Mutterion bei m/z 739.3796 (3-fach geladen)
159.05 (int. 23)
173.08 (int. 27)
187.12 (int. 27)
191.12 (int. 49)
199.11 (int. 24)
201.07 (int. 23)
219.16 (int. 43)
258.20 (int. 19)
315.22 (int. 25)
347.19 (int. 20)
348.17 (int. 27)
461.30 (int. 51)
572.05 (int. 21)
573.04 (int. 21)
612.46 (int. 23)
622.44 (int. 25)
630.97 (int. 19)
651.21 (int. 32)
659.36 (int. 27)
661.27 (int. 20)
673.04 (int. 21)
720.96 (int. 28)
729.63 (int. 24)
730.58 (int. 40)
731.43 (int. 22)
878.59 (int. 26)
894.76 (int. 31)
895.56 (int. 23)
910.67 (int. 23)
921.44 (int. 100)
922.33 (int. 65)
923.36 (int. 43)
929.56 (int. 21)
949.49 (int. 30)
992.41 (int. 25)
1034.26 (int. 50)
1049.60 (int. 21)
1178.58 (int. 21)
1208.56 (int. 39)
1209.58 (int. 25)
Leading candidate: AENLLKQIQEGADM[Oxidation]QALAEK
Confidence: 0.99
Competing matches: none close
Formula: C93H158N26O34S
Matched intensity: 41%
Peak annotations:
173.08: a2
201.07: b2
258.20: y2-H2O
315.22: b3
347.19: y3
461.30: y8++
659.36: y6
673.04: y18+++
894.76: y16++
910.67: b8
921.44: y8
922.33: y8 isotope
992.41: y9
1049.60: y10
1178.58: y11

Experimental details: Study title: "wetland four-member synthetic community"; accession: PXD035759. Experimental condition: organism: Ruminiclostridium cellulolyticum + Desulfovibrio vulgaris + Methanospirillum hungatei + Methanosaeta concilii; strain: H10 + Hildenborough + JF-1 + GP6; material: cells (quad-culture cell pellet); medium: modified VM medium with 10 g/L cellulose. enzyme=trypsin. The instrument was LTQ Orbitrap Elite, and the fragmentation method was HCD. MS2 resolution: low (0.5 m/z tolerance).